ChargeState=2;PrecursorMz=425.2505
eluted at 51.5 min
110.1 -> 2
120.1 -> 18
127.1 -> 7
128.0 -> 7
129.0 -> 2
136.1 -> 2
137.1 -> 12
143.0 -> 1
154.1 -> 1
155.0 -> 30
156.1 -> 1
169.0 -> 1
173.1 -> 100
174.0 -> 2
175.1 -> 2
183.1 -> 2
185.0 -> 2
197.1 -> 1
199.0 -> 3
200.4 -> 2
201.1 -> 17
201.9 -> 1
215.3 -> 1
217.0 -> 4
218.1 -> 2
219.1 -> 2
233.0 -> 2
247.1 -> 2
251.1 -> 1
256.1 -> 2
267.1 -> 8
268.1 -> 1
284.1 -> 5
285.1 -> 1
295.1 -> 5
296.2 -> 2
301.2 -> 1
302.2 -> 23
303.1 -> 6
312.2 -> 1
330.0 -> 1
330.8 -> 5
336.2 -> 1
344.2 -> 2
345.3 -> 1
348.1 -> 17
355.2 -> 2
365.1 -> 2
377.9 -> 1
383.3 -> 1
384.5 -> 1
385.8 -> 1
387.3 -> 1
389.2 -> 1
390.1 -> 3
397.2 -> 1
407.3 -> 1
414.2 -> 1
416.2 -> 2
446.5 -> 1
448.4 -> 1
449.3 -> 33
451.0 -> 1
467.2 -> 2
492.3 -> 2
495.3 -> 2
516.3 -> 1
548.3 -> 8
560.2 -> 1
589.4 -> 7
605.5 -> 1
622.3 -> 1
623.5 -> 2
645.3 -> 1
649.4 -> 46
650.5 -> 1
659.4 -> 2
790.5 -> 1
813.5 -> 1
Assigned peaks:
y1 +K(+8.01) 155.0
y3 +FF 449.3
y5 +TV 649.4
b2 +SI 201.1
y1-18 137.1
b3-18 284.1
a2 173.1
y2 or b3 302.2
imm(F) 120.1
y5 isotope 650.5
Peptide matches: {"SITVFFK(+8.01)": "98%"}
PTMs: a heavy SILAC label on K7; Theoretical neutral mass: 848.4887 Da; Precursor error: -2.7 ppm; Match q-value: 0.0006; From protein: Monocarboxylate transporter 1 (SLC16A1, P53985); Protein positions: 39-45; Organism: Homo sapiens; Order not shown by the fragments: S1-I2, T3-V4

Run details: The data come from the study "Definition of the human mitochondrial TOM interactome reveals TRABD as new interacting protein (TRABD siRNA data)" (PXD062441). Sample origin: Homo sapiens. Sample details: strain: HEK293 Flp-In T-REx; material: whole cell lysate; medium: SILAC DMEM high glucose with 10% dialyzed FBS; time: 72 h after siRNA transfection; silac mix: TRABD siRNA versus non-targeting siRNA. The digestion used trypsin. Measured on Orbitrap Ascend (HCD). MS2 resolution: low (0.5 m/z tolerance).